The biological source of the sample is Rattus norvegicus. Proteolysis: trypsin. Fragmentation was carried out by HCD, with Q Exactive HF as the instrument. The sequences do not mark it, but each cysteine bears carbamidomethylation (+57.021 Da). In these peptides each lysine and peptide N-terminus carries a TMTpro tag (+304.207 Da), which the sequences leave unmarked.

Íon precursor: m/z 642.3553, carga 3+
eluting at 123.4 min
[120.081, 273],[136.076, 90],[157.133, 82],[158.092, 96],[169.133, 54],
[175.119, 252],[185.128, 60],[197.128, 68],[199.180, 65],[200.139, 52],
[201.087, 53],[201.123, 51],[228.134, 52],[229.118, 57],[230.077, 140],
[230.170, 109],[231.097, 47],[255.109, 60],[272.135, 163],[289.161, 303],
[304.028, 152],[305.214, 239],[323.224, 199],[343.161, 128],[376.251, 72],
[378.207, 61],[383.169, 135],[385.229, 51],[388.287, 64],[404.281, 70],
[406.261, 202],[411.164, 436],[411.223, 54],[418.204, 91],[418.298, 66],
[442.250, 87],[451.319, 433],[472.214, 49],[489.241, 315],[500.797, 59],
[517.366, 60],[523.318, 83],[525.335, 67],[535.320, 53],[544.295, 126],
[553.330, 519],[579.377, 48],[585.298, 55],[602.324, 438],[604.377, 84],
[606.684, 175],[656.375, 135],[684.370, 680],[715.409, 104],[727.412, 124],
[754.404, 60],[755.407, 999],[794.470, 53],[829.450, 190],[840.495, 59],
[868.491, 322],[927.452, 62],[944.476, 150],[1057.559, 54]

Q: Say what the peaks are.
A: 120.081 F immonium; 157.133 internal-AL-28; 158.092 y1-17; 175.119 y1; 185.128 internal-AL; 200.139 internal-NL-28; 201.087 internal-AE; 201.123 internal-LD-28; 228.134 internal-NL; 229.118 internal-LD; 230.077 internal-DN; 272.135 y2-17; 289.161 y2; 305.214 cleaved tag; 343.161 internal-LDN; 406.261 b1; 418.204 y3; 472.214 y4-17; 489.241 y4; 525.335 a2; 535.320 b2-18; 553.330 b2; 585.298 y5-17; 602.324 y5; 656.375 a3; 684.370 b3; 715.409 y6; 727.412 a4; 755.407 b4; 829.450 y7; 840.495 a5; 868.491 b5; 927.452 y8-17; 944.476 y8; 1057.559 y9

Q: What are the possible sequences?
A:
  TFMALLDNLLAENR, high, 99%

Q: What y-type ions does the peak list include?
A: y1, y2, y3, y4, y5, y6, y7, y8 and y9.

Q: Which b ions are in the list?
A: b1, b2, b3, b4 and b5.

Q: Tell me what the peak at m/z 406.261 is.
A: m/z 406.261 is due to b1, that is, the first residue (T), charge 1+.

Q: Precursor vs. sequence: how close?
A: Calculation gives m/z 642.3544, hence an error of +1.5 ppm.